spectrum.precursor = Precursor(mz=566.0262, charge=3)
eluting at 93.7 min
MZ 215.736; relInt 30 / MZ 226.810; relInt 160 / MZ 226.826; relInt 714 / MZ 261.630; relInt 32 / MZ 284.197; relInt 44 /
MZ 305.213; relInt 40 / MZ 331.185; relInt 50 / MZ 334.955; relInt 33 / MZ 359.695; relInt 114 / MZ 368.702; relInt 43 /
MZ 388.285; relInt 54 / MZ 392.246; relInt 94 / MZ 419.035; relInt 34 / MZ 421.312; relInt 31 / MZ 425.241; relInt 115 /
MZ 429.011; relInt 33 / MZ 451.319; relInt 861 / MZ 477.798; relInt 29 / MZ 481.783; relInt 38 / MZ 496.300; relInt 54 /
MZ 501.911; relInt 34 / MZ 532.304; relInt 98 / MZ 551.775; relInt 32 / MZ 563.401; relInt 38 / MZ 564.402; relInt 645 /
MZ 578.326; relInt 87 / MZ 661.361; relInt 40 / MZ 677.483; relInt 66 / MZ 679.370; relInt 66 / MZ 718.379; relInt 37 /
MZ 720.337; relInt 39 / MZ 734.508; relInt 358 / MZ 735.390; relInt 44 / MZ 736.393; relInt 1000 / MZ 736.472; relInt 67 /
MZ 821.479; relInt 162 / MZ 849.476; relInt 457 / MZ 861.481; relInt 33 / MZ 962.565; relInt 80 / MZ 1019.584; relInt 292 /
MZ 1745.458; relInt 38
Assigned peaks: y1 = 451.319, y2 = 564.402, y3 = 677.483, y4 = 734.508, b1 = 392.246, b2 = 578.326, b3 = 679.370, b4 = 736.393, b5 = 849.476, b6 = 962.565, b7 = 1019.584, b3-18 = 661.361, b4-18 = 718.379, a5 = 821.479, internal GLL = 284.197, tag ion = 305.213
Proposed sequence: [TMTpro]-SWTGLLGLLK[TMTpro] (confidence 99%)
Error: -0.7 ppm
Intensity explained: 69%
Bonds covered: 9 of 9
Protein: Serine aminopeptidase S33 domain-containing protein (Bd0878, Q6MPH6)
Residues whose order the peaks leave open: none

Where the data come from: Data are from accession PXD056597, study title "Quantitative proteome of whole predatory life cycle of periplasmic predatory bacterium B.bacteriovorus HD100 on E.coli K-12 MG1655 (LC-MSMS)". Organism of origin: Bdellovibrio bacteriovorus HD100. Recorded for this sample: strain: HD100 and K-12 MG1655; material: cell pellet; genotype: wild type; medium: Ca/HEPES buffer. The protease used was trypsin. Instrument | Orbitrap Fusion Lumos.